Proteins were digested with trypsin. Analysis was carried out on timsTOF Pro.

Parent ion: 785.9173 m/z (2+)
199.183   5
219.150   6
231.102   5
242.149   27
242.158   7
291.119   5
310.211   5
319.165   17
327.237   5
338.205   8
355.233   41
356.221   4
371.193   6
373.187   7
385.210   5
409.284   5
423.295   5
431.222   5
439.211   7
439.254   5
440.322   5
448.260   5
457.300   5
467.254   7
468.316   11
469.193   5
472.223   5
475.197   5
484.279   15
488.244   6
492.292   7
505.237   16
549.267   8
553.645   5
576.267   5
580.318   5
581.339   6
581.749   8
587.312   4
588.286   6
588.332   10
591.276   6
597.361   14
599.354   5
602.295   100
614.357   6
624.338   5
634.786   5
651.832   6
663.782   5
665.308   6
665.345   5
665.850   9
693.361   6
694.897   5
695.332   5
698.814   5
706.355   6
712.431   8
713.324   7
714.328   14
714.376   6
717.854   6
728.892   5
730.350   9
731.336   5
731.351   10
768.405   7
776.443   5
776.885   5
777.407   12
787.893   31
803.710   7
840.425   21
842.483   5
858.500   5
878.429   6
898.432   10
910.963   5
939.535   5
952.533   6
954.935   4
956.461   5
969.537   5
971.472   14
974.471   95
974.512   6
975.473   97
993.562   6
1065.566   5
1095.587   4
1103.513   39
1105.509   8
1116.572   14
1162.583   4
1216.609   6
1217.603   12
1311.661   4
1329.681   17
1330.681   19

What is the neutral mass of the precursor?
1569.820 Da, calculated as (m/z − 1.00728) × 2.

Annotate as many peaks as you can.
m/z 319.165: y3 +DGK
m/z 505.237: y4 +W
m/z 602.295: y5 +P
m/z 730.350: y6 +Q
m/z 439.211: y7++ +F
m/z 974.471: y8 +P
m/z 1103.513: y9 +E
m/z 1216.609: y10 +L
m/z 1329.681: y11 +L
m/z 665.345: y11++
m/z 242.149: b2 +LQ
m/z 355.233: b3 +L
m/z 468.316: b4 +L
m/z 597.361: b5 +E
m/z 969.537: b8 +PFQ
m/z 713.324: y6-NH3
m/z 956.461: y8-H2O
m/z 1311.661: y11-H2O
m/z 338.205: b3-NH3
m/z 327.237: a3
m/z 440.322: a4
m/z 777.407: precursor-NH3++
m/z 373.187: PFQ internal
m/z 484.279: QLLE internal
m/z 975.473: y8 13C
m/z 1330.681: y11 13C

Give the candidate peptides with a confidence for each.
LQLLEPFQPWDGK 0.99